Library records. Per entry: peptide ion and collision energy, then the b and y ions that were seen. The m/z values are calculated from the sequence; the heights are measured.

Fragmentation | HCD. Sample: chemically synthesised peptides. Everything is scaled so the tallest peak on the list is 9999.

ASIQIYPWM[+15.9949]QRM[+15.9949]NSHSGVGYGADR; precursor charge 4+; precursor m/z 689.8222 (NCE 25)
[159.076,400] [b2]
[175.119,536] [y1]
[272.160,562] [b3]
[400.219,1813] [b4]
[418.204,218] [y4]
[513.303,929] [b5]
[638.289,577] [y6]
[661.956,334] [y17+++]
[673.977,219] [b17+++]
[694.307,7904] [y18+++]
[748.662,9999] [y19+++]
[761.844,192] [y14++]
[780.361,317] [b20+++]
[786.357,6835] [y20+++]
[794.379,457] [y8]
[799.369,182] [b21+++]
[823.048,1005] [b22+++]
[826.390,138] [b13++]
[829.043,3747] [y21+++]
[861.390,272] [b23+++]
[866.737,478] [y22+++]
[881.411,694] [y9]
[938.435,155] [b15++]
[992.431,154] [y17++]
[1040.957,1181] [y18++]
[1122.489,505] [y19++]

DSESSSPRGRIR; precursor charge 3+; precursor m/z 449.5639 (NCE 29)
[175.119,1589] [y1]
[203.066,1327] [b2]
[332.109,141] [b3]
[421.259,492] [y7++]
[464.775,2180] [y8++]
[508.291,9999] [y9++]
[572.813,7665] [y10++]
[616.329,1499] [y11++]

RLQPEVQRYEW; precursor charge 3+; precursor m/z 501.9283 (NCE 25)
[199.629,341] [b3++]
[205.097,2053] [y1]
[248.156,305] [b4++]
[270.192,510] [b2]
[312.677,801] [b5++]
[334.140,72] [y2]
[362.211,143] [b6++]
[391.185,94] [y5++]
[398.251,6044] [b3]
[440.719,316] [y6++]
[504.291,1081] [b8++]
[553.767,1019] [y8++]
[585.823,1124] [b9++]
[624.346,3506] [b5]
[650.344,9999] [b10++]
[653.304,932] [y4]
[723.415,492] [b6]
[781.363,3352] [y5]
[880.431,3112] [y6]
[1009.474,201] [y7]
[1106.526,270] [y8]

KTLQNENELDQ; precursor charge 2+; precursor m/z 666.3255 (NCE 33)
[147.076,9999] [y1]
[230.150,492] [b2]
[262.103,9247] [y2]
[343.234,544] [b3]
[357.693,69] [b6++]
[375.187,605] [y3]
[414.714,214] [b7++]
[471.293,825] [b4]
[479.235,1077] [b8++]
[585.336,410] [b5]
[618.273,119] [y5]
[714.378,972] [b6]
[828.421,1215] [b7]
[861.358,43] [y7]
[957.464,2925] [b8]
[1070.548,1505] [b9]
[1185.575,1806] [b10]

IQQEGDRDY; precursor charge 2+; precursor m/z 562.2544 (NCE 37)
[182.081,937] [y1]
[242.150,3413] [b2]
[297.108,296] [y2]
[370.208,356] [b3]
[453.209,3164] [y3]
[568.236,709] [y4]
[625.258,5336] [y5]
[754.300,4838] [y6]
[882.359,9999] [y7]
[1010.417,1693] [y8]

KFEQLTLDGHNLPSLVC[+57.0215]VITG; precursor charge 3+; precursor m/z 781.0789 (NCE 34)
[177.087,9999] [y2]
[276.171,573] [b2]
[290.171,1659] [y3]
[374.205,231] [b6++]
[405.213,553] [b3]
[533.272,397] [b4]
[585.301,1327] [b10++]
[642.323,5888] [b11++]
[646.356,1125] [b5]
[698.865,9027] [b12++]
[747.391,1974] [b13++]
[747.404,1974] [b6]
[790.907,7900] [b14++]
[847.449,9584] [b15++]
[848.440,3530] [y16++]
[848.455,3530] [y8]
[860.488,758] [b7]
[896.983,8178] [b16++]
[969.012,850] [y18++]
[975.515,1310] [b8]
[976.999,4882] [b17++]
[1026.533,1348] [b18++]
[1032.536,330] [b9]
[1169.595,487] [b10]
[1283.638,471] [b11]
[1396.722,1597] [b12]

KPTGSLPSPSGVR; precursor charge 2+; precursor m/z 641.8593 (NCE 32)
[175.119,735] [y1]
[226.155,3442] [b2]
[327.203,285] [b3]
[331.209,110] [y3]
[350.193,178] [y7++]
[384.224,154] [b4]
[471.256,476] [b5]
[515.294,596] [y5]
[529.285,91] [y11++]
[577.812,3222] [y12++]
[584.340,1827] [b6]
[602.326,467] [y6]
[681.393,262] [b7]
[699.378,9999] [y7]
[768.425,205] [b8]
[812.462,1269] [y8]
[899.495,992] [y9]
[952.510,104] [b10]
[956.516,3322] [y10]
[1009.531,95] [b11]
[1057.564,4956] [y11]
[1108.600,162] [b12]
[1154.616,5322] [y12]

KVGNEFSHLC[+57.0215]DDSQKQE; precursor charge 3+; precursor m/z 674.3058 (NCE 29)
[148.060,2146] [y1]
[228.171,2572] [b2]
[276.119,8003] [y2]
[404.214,6883] [y3]
[450.222,9999] [b8++]
[506.764,2931] [b9++]
[528.278,1188] [b5]
[532.273,692] [y4]
[561.740,683] [y9++]
[586.779,2213] [b10++]
[630.270,757] [y10++]
[644.293,4264] [b11++]
[675.346,1188] [b6]
[701.806,7750] [b12++]
[734.332,1957] [y6]
[745.322,6372] [b13++]
[762.378,4182] [b7]
[809.352,9034] [b14++]
[849.358,2800] [y7]
[868.863,775] [y14++]
[873.399,8879] [b15++]
[897.373,9699] [y15++]
[899.437,4395] [b8]
[946.908,5482] [y16++]
[1009.389,4194] [y8]
[1012.521,1895] [b9]
[1122.473,1160] [y9]

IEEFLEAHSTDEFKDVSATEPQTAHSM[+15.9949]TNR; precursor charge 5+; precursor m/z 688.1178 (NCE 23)
[175.119,282] [y1]
[243.134,9999] [b2]
[372.177,1526] [b3]
[381.172,663] [y6++]
[386.849,944] [y10+++]
[467.214,332] [y8++]
[485.237,285] [b8++]
[519.245,520] [b4]
[528.753,208] [b9++]
[579.277,269] [b10++]
[579.770,5390] [y10++]
[597.941,299] [b15+++]
[624.277,370] [y5]
[630.299,832] [y17+++]
[630.963,437] [b16+++]
[644.291,666] [y11++]
[679.322,3164] [y18+++]
[694.815,1334] [y12++]
[717.336,280] [b19+++]
[722.336,1223] [y19+++]
[730.333,3508] [y13++]
[773.849,2881] [y14++]
[774.846,1109] [b13++]
[794.361,530] [y21+++]
[823.371,1465] [y22+++]
[823.384,1465] [y15++]
[832.373,8110] [y7]
[869.058,393] [y23+++]
[869.070,393] [b23+++]
[880.897,1583] [y16++]
[892.737,373] [y24+++]
[892.749,373] [b24+++]
[933.421,487] [y8]

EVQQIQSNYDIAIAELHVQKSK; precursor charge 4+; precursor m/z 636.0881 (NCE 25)
[147.113,182] [y1]
[229.118,281] [b2]
[357.177,606] [b3]
[446.270,626] [y12+++]
[484.780,334] [y8++]
[485.235,1328] [b4]
[520.298,2440] [y9++]
[538.966,208] [y14+++]
[576.840,3640] [y10++]
[598.320,2134] [b5]
[605.992,297] [y16+++]
[612.359,9999] [y11++]
[648.678,1074] [y17+++]
[668.901,4563] [y12++]
[686.372,821] [y18+++]
[726.414,7577] [y13++]
[726.426,7577] [y6]
[807.946,3776] [y14++]
[864.968,1611] [y15++]
[908.484,6679] [y16++]
[927.453,336] [b8]
[972.513,954] [y17++]
[1039.589,591] [y9]
[1205.543,586] [b10]

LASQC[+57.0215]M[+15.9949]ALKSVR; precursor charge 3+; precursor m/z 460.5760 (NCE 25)
[175.119,148] [y1]
[185.128,1645] [b2]
[272.160,51] [b3]
[361.219,338] [y3]
[489.314,254] [y4]
[490.754,1377] [y8++]
[554.784,732] [y9++]
[598.300,9999] [y10++]
[603.305,84] [b11++]
[633.818,5063] [y11++]
[673.436,209] [y6]
[820.471,62] [y7]
[980.502,259] [y8]

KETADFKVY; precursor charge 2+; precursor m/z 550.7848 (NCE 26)
[182.081,1586] [y1]
[258.145,553] [b2]
[281.150,3130] [y2]
[359.193,290] [b3]
[409.245,553] [y3]
[410.714,1389] [b7++]
[430.230,288] [b4]
[460.248,9999] [b8++]
[545.257,2441] [b5]
[556.313,1455] [y4]
[671.340,295] [y5]
[692.325,1964] [b6]
[742.377,270] [y6]
[820.420,3349] [b7]
[843.425,1312] [y7]
[919.488,572] [b8]
[972.467,1069] [y8]